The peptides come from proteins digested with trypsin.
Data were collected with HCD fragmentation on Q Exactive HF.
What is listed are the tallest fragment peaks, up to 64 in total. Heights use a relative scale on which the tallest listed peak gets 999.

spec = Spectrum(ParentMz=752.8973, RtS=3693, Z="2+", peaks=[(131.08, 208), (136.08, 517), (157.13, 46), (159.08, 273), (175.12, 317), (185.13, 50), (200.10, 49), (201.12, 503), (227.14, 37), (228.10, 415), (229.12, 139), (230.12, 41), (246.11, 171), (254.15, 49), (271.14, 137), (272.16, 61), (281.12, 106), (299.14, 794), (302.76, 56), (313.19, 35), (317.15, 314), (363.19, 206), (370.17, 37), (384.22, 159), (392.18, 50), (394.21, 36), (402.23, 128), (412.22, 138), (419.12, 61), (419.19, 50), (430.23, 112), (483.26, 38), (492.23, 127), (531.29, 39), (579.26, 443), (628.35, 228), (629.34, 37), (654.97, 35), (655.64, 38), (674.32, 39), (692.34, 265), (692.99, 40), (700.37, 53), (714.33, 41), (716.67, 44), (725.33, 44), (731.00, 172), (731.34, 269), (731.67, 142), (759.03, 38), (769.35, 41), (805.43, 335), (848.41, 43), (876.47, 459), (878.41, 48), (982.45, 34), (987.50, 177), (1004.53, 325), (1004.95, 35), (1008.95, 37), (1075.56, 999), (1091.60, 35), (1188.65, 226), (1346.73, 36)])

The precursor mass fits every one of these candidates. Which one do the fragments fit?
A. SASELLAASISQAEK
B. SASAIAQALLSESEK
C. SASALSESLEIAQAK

B. The counts of b and y ions that match are 3 for A, 15 for B and 7 for C.

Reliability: 99%
Fragment matches:
363.19 → y(3)
492.23 → y(4)
579.26 → y(5)
692.34 → y(6)
805.43 → y(7)
876.47 → y(8)
1004.53 → y(9)
1075.56 → y(10)
1188.65 → y(11)
1346.73 → y(13)
159.08 → b(2)
246.11 → b(3)
317.15 → b(4)
430.23 → b(5)
700.37 → b(8)
394.21 → y(7)-H2O²⁺
987.50 → y(9)-NH3
228.10 → b(3)-H2O
299.14 → b(4)-H2O
412.22 → b(5)-H2O
483.26 → b(6)-H2O
131.08 → a(2)
402.23 → a(5)
157.13 → internal-AI-CO
185.13 → internal-AI
200.10 → internal-AQ
201.12 → internal-LS
230.12 → internal-ASA
254.15 → internal-SAI-H2O
271.14 → internal-AQA
272.16 → internal-SAI
313.19 → internal-IAQ
384.22 → internal-AIAQ